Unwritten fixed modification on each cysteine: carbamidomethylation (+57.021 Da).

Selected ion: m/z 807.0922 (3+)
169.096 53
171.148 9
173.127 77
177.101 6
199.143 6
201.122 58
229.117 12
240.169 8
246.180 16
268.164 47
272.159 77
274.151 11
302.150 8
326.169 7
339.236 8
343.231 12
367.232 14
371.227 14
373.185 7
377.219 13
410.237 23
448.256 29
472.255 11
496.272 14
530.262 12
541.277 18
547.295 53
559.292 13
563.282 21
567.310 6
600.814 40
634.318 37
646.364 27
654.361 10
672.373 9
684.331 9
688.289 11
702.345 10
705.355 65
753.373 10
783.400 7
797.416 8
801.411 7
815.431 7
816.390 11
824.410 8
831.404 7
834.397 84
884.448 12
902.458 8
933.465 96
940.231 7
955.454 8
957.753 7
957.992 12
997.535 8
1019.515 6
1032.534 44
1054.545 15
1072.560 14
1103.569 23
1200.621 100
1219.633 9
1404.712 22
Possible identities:
  SIAVGMIETLGFPAVVEAADAMVK - 0.99
Calculated monoisotopic mass: 2418.2539 Da; Backbone bonds with an ion: 20 of 23
Assigned peaks:
169.096 53 PA internal
171.148 9 VV-28 internal
173.127 77 a2
177.101 6 ?
199.143 6 VV internal
201.122 58 b2
229.117 12 VE internal
240.169 8 ?
246.180 16 y2
268.164 47 PAV internal
272.159 77 b3
274.151 11 ?
302.150 8 GMI internal
326.169 7 ?
339.236 8 ?
343.231 12 a4
367.232 14 PAVV internal
371.227 14 b4
373.185 7 GFPA internal
377.219 13 y3
410.237 23 b5-18
448.256 29 y4
472.255 11 ?
496.272 14 PAVVE internal
530.262 12 ?
541.277 18 b6-18
547.295 53 ?
559.292 13 b6
563.282 21 y5
567.310 6 PAVVEA internal
600.814 40 y12^2
634.318 37 y6
646.364 27 ?
654.361 10 b7-18
672.373 9 b7
684.331 9 ?
688.289 11 ?
702.345 10 ?
705.355 65 y7
753.373 10 ?
783.400 7 b8-18
797.416 8 ?
801.411 7 b8
815.431 7 ?
816.390 11 y8-18
824.410 8 ?
831.404 7 ?
834.397 84 y8
884.448 12 b9-18
902.458 8 b9
933.465 96 y9
940.231 7 ?
955.454 8 ?
957.753 7 ?
957.992 12 ?
997.535 8 b10-18
1019.515 6 ?
1032.534 44 y10
1054.545 15 b11-18
1072.560 14 b11
1103.569 23 y11
1200.621 100 y12
1219.633 9 b12
1404.712 22 y14

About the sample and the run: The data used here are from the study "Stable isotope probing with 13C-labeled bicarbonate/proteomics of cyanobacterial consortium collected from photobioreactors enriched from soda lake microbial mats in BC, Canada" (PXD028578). The specimen is from Phormidium sp. OSCR. Sample details: material: cell pellet; treatment: 13C-bicarbonate (2% 13C); setting: stirred photobioreactor, 16:8 h light:dark. The digesting enzyme was trypsin. Instrument: Q Exactive (fragmentation by HCD).